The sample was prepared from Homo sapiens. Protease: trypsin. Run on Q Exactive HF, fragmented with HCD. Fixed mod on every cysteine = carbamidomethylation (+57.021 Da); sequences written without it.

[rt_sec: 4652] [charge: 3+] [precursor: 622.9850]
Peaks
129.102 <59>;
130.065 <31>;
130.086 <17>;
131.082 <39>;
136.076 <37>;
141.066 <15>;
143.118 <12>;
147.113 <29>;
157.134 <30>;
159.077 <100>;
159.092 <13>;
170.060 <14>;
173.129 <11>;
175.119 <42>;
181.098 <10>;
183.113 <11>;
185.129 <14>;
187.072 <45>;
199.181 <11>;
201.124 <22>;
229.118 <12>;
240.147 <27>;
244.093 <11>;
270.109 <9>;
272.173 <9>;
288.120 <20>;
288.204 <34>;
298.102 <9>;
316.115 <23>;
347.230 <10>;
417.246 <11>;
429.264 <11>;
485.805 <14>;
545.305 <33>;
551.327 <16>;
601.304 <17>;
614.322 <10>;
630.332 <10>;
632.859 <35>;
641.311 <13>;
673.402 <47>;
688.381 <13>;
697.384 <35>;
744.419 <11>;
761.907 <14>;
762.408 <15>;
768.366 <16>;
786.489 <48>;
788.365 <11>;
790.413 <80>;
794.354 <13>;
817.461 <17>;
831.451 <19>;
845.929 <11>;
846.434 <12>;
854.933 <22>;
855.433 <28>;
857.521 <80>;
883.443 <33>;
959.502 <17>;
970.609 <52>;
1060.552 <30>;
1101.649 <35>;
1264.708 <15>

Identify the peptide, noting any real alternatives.
TGEGEEYMLALKQELR
Confidence: secure

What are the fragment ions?
131.082 = a(2) | 136.076 = Imm-Y | 141.066 = b(2)-H2O | 157.134 = internal LA-CO | 159.077 = b(2) | 175.119 = y(1) | 185.129 = internal LA | 187.072 = internal GE | 244.093 = internal GEG | 270.109 = b(3)-H2O | 288.120 = b(3) | 288.204 = y(2) | 298.102 = internal EGE-H2O | 316.115 = internal EGE | 417.246 = y(3) | 429.264 = y(7)^2+ | 485.805 = y(8)^2+ | 545.305 = y(4) | 551.327 = y(9)^2+ | 632.859 = y(10)^2+ | 673.402 = y(5) | 688.381 = y(11)-H2O^2+ | 697.384 = y(11)^2+ | 761.907 = y(12)^2+ | 762.408 = y(12)^2+ isotope | 786.489 = y(6) | 790.413 = y(13)^2+ | 845.929 = y(14)-H2O^2+ | 846.434 = y(14)-H2O^2+ isotope | 854.933 = y(14)^2+ | 855.433 = y(14)^2+ isotope | 857.521 = y(7) | 883.443 = y(15)^2+ | 970.609 = y(8) | 1101.649 = y(9) | 1264.708 = y(10)

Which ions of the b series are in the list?
b2 and b3.

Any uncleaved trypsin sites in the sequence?
It contains 1, located after K12.

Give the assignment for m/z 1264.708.
What appears at m/z 1264.708 is y(10), namely the last 10 residues (YMLALKQELR), charge 1+.